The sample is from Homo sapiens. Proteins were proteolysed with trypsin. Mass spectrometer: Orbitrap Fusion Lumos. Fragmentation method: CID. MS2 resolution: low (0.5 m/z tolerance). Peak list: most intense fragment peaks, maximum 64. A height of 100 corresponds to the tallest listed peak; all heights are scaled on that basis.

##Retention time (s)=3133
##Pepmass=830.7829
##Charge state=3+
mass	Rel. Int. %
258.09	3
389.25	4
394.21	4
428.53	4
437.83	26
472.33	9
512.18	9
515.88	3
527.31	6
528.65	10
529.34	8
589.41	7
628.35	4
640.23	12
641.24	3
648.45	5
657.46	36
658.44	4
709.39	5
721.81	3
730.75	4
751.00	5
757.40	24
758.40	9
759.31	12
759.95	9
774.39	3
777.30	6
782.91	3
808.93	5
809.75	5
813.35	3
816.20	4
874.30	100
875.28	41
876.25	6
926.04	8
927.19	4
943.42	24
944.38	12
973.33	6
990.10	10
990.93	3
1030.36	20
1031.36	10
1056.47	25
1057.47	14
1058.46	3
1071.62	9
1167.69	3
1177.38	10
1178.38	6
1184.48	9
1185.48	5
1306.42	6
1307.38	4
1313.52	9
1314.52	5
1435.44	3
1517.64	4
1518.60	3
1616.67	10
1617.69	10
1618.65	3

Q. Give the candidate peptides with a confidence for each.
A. (tmt)-LALTEWLQEFGVPHQYSSR
Match confidence: 0.90

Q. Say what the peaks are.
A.
389.25  y6++
437.83  y7++
472.33  b6++
512.18  y4
515.88  y9++
527.31  b3
528.65  b7++
589.41  y10++
628.35  b4
640.23  y5
641.24  y5 iso1
648.45  b9-H2O++
657.46  b9++
721.81  b10-H2O++
730.75  b10++
757.40  b5
758.40  b5 iso1
759.31  b11++ or y6-H2O
774.39  y13++
777.30  y6
808.93  b12++
874.30  y7
875.28  y7 iso1
926.04  b14++
943.42  b6
944.38  b6 iso1
973.33  y8
990.10  b15++
1030.36  y9
1031.36  y9 iso1
1056.47  b7
1057.47  b7 iso1
1071.62  b16++
1177.38  y10
1178.38  y10 iso1
1184.48  b8
1185.48  b8 iso1
1306.42  y11
1307.38  y11 iso1
1313.52  b9
1314.52  b9 iso1
1517.64  b11
1518.60  b11 iso1
1616.67  b12
1617.69  b12 iso1

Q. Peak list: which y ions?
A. y4, y5, y6, y7, y8, y9, y10, y11 and y13.

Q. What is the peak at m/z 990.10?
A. m/z 990.10 is b15++: the first 15 residues (LALTEWLQEFGVPHQ), charge 2+.

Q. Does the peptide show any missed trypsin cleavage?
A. There are none.